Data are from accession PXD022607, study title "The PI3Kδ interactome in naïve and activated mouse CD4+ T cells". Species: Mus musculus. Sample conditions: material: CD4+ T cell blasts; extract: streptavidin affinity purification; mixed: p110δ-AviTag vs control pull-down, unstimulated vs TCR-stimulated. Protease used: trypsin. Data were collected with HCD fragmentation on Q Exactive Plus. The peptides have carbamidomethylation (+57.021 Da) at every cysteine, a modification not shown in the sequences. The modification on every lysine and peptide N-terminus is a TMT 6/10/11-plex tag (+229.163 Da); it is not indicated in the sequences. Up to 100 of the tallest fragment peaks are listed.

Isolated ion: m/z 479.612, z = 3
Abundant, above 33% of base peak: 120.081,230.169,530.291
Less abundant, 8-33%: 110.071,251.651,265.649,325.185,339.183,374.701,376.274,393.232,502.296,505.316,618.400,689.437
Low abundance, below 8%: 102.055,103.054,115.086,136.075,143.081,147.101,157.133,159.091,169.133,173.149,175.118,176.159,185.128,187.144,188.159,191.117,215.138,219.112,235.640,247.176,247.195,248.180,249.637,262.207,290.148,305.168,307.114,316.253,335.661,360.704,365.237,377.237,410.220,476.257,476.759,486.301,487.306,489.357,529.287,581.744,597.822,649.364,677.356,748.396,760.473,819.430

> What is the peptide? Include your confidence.
YHFAALEK
Probability: 99%

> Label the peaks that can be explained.
102.055 immonium E
110.071 immonium H
115.086 int AA-CO
120.081 immonium F
136.075 immonium Y
143.081 int AA
157.133 int AL-CO
185.128 int AL
191.117 int FA-CO
219.112 int FA
230.169 cleaved tag
265.649 b2^2
290.148 int FAA
339.183 b3^2
365.237 a1
374.701 b4^2
376.274 y1
393.232 b1
410.220 b5^2
487.306 y2-H2O
502.296 a2
505.316 y2
530.291 b2
618.400 y3
649.364 a3
677.356 b3
689.437 y4
748.396 b4
760.473 y5
819.430 b5

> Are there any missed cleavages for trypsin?
Zero missed sites.

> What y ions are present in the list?
y1, y2, y3, y4 and y5.

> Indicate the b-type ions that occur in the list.
b1, b2, b3, b4 and b5.

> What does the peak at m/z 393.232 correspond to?
The m/z 393.232 peak is b1, meaning the first residue (Y), charge 1+.